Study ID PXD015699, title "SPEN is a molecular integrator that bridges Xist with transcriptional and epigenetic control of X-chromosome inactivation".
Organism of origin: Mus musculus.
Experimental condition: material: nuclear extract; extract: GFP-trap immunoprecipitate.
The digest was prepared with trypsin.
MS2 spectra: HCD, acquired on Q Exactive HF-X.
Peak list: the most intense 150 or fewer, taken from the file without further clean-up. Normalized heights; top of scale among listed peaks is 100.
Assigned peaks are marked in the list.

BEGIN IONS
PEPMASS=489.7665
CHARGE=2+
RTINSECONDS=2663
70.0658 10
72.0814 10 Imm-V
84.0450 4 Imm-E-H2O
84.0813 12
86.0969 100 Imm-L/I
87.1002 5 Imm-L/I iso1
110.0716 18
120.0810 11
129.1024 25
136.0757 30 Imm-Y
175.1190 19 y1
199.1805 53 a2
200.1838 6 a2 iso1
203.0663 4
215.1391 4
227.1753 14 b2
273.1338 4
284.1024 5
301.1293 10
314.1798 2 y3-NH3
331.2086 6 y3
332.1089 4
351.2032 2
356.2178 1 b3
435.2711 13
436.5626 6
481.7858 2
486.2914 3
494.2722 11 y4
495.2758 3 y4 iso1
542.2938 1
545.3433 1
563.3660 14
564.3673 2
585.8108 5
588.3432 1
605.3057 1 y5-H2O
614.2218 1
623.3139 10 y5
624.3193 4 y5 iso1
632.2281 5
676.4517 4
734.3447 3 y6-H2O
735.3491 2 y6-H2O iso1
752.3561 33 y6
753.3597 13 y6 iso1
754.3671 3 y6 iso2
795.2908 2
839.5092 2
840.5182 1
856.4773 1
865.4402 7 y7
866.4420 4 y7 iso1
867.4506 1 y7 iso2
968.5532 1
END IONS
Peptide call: LLEEYGVR [almost certain, 99%]
PTMs: none | Calculated mass: 977.5182 Da | Mass error: +0.3 ppm | Share of listed intensity explained: 67% | Protein match: Probable JmjC domain-containing histone demethylation protein 2C (Jmjd1c, Q69ZK6) | Observed mass: 977.518 Da | Order taken from the database: G6-V7